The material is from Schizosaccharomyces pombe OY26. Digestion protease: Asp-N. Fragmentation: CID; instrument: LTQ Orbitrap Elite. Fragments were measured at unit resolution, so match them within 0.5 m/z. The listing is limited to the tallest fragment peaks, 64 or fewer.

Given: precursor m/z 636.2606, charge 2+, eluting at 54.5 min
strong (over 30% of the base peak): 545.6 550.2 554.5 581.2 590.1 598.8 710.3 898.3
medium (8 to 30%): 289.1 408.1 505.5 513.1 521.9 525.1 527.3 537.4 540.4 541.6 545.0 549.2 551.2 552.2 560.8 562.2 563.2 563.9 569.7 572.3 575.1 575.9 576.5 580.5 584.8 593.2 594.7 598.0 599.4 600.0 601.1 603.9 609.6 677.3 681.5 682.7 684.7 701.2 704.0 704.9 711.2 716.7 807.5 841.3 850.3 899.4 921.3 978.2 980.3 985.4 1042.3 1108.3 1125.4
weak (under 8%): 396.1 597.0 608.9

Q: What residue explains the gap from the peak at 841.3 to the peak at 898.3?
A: Observed 57.0, residue mass 57.0, matched to glycine (G).

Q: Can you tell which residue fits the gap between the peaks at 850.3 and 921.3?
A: Subtraction gives 71.0, which matches the residue mass of alanine (A) (71.0).

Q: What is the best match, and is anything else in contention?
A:
  DNGSGMC[+57.0215]KAGFAG (prob. 0.99)

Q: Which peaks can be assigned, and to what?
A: 598.8 -> b12++, 710.3 -> y7+, 898.3 -> y9+, 550.2 -> y6+, 521.9 -> y11++, 711.2 -> y7+ isotope, 1125.4 -> b11+, 921.3 -> b9+, 841.3 -> y8+, 850.3 -> b8+, 899.4 -> y9+ isotope, 1042.3 -> y11+, 985.4 -> y10+, 562.2 -> b6+, 551.2 -> y6+ isotope

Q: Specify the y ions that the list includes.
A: y6, y7, y8, y9, y10 and y11.